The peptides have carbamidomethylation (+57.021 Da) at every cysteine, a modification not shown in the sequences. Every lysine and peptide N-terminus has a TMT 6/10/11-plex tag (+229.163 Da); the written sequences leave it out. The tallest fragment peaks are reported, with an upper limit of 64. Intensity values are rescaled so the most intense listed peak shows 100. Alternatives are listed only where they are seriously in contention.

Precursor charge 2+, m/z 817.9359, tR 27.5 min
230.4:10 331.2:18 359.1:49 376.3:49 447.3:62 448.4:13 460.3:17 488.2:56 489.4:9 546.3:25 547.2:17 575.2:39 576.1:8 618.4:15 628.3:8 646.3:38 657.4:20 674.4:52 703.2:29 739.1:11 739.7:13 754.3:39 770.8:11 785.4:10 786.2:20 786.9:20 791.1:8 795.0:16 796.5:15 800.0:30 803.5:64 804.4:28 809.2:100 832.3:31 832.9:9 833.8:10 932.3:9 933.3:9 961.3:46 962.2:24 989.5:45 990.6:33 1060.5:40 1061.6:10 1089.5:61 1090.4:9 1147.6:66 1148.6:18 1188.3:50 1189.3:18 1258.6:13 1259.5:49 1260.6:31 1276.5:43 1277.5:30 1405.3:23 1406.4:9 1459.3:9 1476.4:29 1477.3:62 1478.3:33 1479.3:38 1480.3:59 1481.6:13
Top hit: EESAGEEQVAK (99%)
Modified residues: only the fixed ones | Formula: C63[13C]8H117N15[15N]2O26 | Calculated mass: 1633.8565 Da | Mass error: +0.5 ppm | Intensity explained: 67% | Backbone bonds with an ion: 10 of 10 | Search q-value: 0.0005 | From protein: Neurofilament light polypeptide (Nefl, P08551) | Species: Mus musculus | Residues whose order the peaks leave open: none
Matched peaks:
a1: 331.2
b1: 359.1
y1: 376.3
y2: 447.3
y2 M+1: 448.4
a2: 460.3
b2: 488.2
y3: 546.3
b3: 575.2
b3 M+1: 576.1
b4-H2O: 628.3
b4: 646.3
y4-NH3: 657.4
y4: 674.4
b5: 703.2
y5-H2O: 785.4
y5: 803.5
y5 M+1: 804.4
p-H2O^2: 809.2
b6: 832.3
y6: 932.3
b7: 961.3
b7 M+1: 962.2
y7: 989.5
y7 M+1: 990.6
y8: 1060.5
y8 M+1: 1061.6
b8: 1089.5
b8 M+1: 1090.4
y9: 1147.6
y9 M+1: 1148.6
y10-H2O: 1258.6
b10: 1259.5
b10 M+1: 1260.6
y10: 1276.5
y10 M+1: 1277.5

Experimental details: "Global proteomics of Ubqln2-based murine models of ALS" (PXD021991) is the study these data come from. Organisms in this study: Homo sapiens and Mus musculus. Experimental condition: material: hippocampus; tmt channels: Ubqln2 knockout and wild type littermates mixed; method: TMT10-plex SPS-MS3, Orbitrap Fusion; fraction: 4. Protein digestion was performed with trypsin. Fragmented using CID. Low-resolution MS/MS; allow 0.5 m/z on fragment masses.